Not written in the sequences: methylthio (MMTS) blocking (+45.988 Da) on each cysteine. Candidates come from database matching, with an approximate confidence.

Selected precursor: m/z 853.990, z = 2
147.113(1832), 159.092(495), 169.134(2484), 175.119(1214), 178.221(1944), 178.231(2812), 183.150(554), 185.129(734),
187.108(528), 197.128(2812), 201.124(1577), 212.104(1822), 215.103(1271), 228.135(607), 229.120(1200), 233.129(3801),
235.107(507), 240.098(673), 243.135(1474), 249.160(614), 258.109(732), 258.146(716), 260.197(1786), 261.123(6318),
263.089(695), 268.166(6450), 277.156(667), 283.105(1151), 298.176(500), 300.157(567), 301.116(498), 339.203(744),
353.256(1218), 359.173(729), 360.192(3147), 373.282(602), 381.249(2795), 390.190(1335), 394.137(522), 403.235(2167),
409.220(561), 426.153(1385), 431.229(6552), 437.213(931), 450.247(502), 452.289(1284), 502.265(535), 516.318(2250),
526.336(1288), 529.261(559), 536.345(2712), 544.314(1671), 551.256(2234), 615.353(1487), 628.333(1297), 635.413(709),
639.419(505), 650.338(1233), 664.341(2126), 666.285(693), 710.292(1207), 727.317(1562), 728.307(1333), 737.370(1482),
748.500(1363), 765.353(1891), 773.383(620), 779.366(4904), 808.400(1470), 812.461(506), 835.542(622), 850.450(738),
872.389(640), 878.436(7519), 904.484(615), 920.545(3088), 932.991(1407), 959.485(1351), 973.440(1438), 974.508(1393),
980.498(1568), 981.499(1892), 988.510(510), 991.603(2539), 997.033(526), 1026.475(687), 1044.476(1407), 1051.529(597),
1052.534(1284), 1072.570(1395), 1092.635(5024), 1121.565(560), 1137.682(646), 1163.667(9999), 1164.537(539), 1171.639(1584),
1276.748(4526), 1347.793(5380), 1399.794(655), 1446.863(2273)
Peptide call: YPVAIATAGDLVYLLK (firm, 98%)
Mods: none; Elemental formula: C82H131N17O22; Calculated monoisotopic mass: 1705.9655 Da; Bonds covered: 12 of 15
Annotation:
y1: 147.113
a2: 233.129
y2: 260.197
b2: 261.123
int. PVA: 268.166
b3: 360.192
y3: 373.282
int. PVAI: 381.249
a4: 403.235
b4: 431.229
int. PVAIA: 452.289
a5: 516.318
y4: 536.345
b5: 544.314
b6: 615.353
y5: 635.413
y6: 748.500
y8: 920.545
b10: 959.485
b11: 1072.570
y10: 1092.635
y11: 1163.667
b12: 1171.639
y12: 1276.748
y13: 1347.793
y14: 1446.863

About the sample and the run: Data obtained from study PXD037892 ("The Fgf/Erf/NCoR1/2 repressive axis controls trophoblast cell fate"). The origin of the sample is Mus musculus. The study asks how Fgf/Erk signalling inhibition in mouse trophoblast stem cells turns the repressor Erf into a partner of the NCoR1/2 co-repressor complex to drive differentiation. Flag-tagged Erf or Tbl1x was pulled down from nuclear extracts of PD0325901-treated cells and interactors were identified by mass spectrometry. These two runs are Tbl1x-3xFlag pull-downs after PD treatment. Sample details: strain: TSGFP trophoblast stem cell line; material: trophoblast stem cells; genotype: Tbl1x-3xFlag overexpression; treatment: PD0325901; dose: 3 µM; extract: anti-FLAG co-immunoprecipitation of nuclear extract, on-bead digest; method: Orbitrap Fusion Lumos. enzyme=trypsin. Fragmented using HCD.